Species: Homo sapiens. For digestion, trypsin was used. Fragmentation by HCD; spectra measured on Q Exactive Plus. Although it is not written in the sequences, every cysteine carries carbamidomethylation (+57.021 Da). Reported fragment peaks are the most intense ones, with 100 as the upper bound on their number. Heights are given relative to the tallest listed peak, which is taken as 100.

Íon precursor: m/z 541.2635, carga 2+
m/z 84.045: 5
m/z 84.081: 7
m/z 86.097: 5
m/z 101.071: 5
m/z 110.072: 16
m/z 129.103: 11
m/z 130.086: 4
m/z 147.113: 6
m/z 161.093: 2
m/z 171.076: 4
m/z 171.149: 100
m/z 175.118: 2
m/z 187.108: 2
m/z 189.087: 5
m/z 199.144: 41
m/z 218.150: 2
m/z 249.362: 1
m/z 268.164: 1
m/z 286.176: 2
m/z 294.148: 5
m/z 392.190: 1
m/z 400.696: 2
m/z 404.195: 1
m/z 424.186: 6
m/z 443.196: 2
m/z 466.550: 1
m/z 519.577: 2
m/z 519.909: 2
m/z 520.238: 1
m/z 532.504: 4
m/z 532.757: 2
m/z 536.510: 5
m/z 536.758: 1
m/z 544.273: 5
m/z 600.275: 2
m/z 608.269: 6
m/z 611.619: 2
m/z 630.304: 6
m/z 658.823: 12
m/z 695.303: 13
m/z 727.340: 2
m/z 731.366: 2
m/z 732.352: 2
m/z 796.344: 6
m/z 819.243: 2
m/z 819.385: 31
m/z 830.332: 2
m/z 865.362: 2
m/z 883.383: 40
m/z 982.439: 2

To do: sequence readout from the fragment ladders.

From precursor m/z 541.2635 and charge 2+, the neutral mass comes to 1080.512 Da.

y ions, from the C-terminus, starting at water plus a proton (19.018):
y1 147.113: +128.095 = K
y2 294.148: +147.035 = M(+15.99)
y? 608.269: +314.121 = a gap that fits Q + W (order open)
y? 695.303: +87.034 = S
y? 796.344: +101.041 = T
y? 883.383: +87.039 = S
MH+ minus the last y ion: 198.14 = a gap consistent with V + V

b-ion series, N-terminus onward, starting at 1.007 (a proton):
b2 199.144: +198.137 = a gap consistent with V + V
b3 286.176: +87.032 = S

Partial sequence: [198.137 Da]STS[314.121 Da]M(ox)K.

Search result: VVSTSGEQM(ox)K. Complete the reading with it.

198.137: VV, 198.137 by calculation
314.121: GEQ, 314.123 by calculation
Calculated mass 1080.512 Da; observed 1080.512 Da.

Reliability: firm
Fragment annotation: 171.149 a2 | 199.144 b2 | 883.383 y8 | 819.385 y8-CH4SO | 695.303 y6 | 129.103 y1-H2O | 84.081 Imm-K-NH3 | 147.113 y1 | 796.344 y7 | 608.269 y5 | 84.045 Imm-E-H2O | 544.273 y5-CH4SO | 294.148 y2 | 101.071 Imm-Q | 189.087 int. ST | 171.076 int. ST-H2O | 130.086 y1-NH3 | 187.108 int. VS | 286.176 b3 | 732.352 y7-CH4SO | 161.093 int. ST-CO | 268.164 b3-H2O | 404.195 y3-H2O